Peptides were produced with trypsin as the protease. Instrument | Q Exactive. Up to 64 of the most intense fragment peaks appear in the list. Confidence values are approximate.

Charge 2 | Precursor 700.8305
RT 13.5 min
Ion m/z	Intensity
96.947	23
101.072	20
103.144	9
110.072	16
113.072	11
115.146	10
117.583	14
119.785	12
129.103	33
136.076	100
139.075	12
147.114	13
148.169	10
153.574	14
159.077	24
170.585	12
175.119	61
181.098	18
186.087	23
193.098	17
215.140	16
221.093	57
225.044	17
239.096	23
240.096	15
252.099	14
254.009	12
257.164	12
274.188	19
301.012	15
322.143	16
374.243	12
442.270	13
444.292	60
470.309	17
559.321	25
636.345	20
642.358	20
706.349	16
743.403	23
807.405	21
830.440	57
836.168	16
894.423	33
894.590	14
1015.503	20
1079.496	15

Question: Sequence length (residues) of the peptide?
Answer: The peptide has 13 residues.

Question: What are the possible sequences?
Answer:
1) YGTGQSTM[Oxidation]DGIVR, secure, 99%

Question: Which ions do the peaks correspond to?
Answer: 101.072 -> immonium Q, 136.076 -> immonium Y, 159.077 -> internal-GT, 175.119 -> y1, 186.087 -> internal-GQ, 193.098 -> a2, 221.093 -> b2, 257.164 -> y2-NH3, 274.188 -> y2, 322.143 -> b3, 444.292 -> y4, 559.321 -> y5, 642.358 -> y6-CH4SO, 706.349 -> y6, 743.403 -> y7-CH4SO, 807.405 -> y7, 830.440 -> y8-CH4SO, 894.423 -> y8